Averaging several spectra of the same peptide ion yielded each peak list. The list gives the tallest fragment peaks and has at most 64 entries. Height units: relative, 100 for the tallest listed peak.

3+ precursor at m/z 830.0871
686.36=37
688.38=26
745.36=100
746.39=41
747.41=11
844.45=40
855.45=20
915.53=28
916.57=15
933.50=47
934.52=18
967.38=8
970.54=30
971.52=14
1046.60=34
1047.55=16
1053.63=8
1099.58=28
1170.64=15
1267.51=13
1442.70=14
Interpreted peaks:
- 855.45: y7
- 970.54: y8
- 1099.58: y9
- 1170.64: y10
- 1442.70: y13
- 933.50: b8
- 1046.60: b9
- 688.38: b6-NH3
- 915.53: b8-H2O
- 686.36: b13-H2O^2
- 916.57: b8-H2O 13C
- 934.52: b8 13C
- 971.52: y8 13C
- 1047.55: b9 13C
First choice: DLHPELEVIGTNAEDAVPHYLR
Confidence: 0.90
Could also be: none
Theoretical neutral mass: 2487.2394 Da
Share of listed intensity explained: 61%

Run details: The sample was obtained from Escherichia coli. Fragmentation mode: HCD. Fragment tolerance: 0.5 m/z.